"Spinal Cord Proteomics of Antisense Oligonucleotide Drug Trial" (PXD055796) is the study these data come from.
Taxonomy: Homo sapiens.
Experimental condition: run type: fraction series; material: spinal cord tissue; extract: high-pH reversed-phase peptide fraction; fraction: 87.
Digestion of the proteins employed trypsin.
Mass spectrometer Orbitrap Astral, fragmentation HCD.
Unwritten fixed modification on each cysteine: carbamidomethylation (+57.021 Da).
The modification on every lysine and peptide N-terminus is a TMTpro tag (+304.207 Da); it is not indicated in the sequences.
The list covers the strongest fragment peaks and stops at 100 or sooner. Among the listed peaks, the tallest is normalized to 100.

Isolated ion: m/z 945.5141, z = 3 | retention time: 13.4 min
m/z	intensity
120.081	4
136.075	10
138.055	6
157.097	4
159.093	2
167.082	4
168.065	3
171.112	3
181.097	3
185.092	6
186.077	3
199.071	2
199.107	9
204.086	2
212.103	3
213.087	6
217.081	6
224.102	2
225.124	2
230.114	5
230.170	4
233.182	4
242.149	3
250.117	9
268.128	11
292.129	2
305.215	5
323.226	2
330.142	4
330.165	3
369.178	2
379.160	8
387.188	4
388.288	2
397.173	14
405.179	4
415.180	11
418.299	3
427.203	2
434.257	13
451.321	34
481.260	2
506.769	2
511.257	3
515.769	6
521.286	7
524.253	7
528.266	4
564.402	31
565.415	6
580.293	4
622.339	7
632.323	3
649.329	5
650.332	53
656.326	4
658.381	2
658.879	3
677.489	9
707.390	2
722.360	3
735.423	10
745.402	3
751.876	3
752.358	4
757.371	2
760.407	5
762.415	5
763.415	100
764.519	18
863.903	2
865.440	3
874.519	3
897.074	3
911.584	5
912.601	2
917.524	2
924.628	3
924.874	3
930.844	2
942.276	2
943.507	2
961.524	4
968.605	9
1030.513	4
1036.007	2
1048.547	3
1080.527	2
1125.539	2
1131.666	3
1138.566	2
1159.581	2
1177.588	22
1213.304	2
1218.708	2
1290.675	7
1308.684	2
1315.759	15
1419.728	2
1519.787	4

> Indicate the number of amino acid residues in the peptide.
It contains 20 residues.

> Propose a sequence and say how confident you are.
ESEIPTSEIQTPSYGFSLLK - 0.99

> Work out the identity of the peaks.
- 120.081: imm(F)
- 136.075: imm(Y)
- 157.097: internal PS-28
- 167.082: internal PS-18
- 171.112: internal PT-28
- 181.097: internal PT-18
- 185.092: internal PS
- 199.071: internal SE-18
- 199.107: internal PT
- 212.103: internal QT-18
- 217.081: internal SE
- 230.114: internal QT
- 242.149: internal IQ
- 292.129: internal GFS
- 305.215: intact tag
- 330.165: internal SEI
- 405.179: internal PSYG
- 415.180: internal PTSE
- 434.257: b1
- 451.321: y1
- 521.286: b2
- 528.266: internal PTSEI
- 564.402: y2
- 622.339: a3
- 632.323: b3-18
- 650.332: b3
- 656.326: internal PTSEIQ
- 658.381: y9^2+
- 658.879: y9^2+ isotope
- 677.489: y3
- 735.423: a4
- 745.402: b4-18
- 763.415: b4
- 764.519: y4
- 911.584: y5
- 943.507: b6-18
- 961.524: b6
- 968.605: y6
- 1048.547: b7
- 1131.666: y7
- 1159.581: b8-18
- 1177.588: b8
- 1218.708: y8
- 1290.675: b9
- 1315.759: y9
- 1519.787: b11

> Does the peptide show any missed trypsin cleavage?
No missed sites.

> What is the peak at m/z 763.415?
Peak at m/z 763.415, assigned b4: the first 4 residues (ESEI), charge 1+.

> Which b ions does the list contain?
b1, b2, b3, b4, b6, b7, b8, b9 and b11.